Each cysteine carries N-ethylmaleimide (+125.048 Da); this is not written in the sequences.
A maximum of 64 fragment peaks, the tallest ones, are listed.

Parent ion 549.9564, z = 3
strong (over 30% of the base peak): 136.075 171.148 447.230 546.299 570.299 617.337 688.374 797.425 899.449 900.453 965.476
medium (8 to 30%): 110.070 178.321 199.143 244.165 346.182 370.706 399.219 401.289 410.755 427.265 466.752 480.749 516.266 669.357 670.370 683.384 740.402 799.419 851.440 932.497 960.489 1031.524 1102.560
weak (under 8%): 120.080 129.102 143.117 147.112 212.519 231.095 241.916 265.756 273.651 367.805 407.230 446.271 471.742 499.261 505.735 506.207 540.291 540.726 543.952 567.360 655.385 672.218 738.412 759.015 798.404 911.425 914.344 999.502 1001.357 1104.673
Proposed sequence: REVNALGGYAAVTNGR
Probability correct: 99%
PTMs: none; Theoretical neutral mass: 1646.8489 Da; Error: -0.9 ppm; Matched intensity: 61%; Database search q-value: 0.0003; Precursor neutral mass: 1646.847 Da; Residues the ladder does not order: R1-N4, N14-R16
Marked peaks: Imm-Y (136.08) | y5 2+ (273.65) | y3 (346.18) | b7 2+ (370.71) | b8 2+ (399.22) | y4 (447.23) | b9-H2O 2+ (471.74) | b9 2+ (480.75) | b4 (499.26) | b10 2+ (516.27) | precursor-H2O 3+ (543.95) | y5 (546.30) | b5 (570.30) | y6 (617.34) | a6 (655.39) | b6 (683.38) | y7 (688.37) | b7 (740.40) | b8 (797.43) | y8 (851.44) | a9 (932.50) | b9 (960.49) | y10 (965.48) | b10 (1031.52) | b11 (1102.56)

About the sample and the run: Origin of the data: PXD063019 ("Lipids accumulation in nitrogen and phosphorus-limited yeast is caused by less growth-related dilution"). Species in the dataset: Yarrowia lipolytica and Rhodotorula toruloides. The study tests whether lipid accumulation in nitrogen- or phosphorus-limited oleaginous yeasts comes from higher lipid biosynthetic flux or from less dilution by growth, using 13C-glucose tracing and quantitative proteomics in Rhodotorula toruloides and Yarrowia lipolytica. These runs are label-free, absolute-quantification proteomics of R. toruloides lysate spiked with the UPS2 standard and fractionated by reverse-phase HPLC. Sample details: strain: IFO0880; material: cells; method: label-free data-dependent acquisition, Orbitrap Fusion Lumos. Proteins were subjected to digestion with trypsin. The spectra were recorded with HCD fragmentation.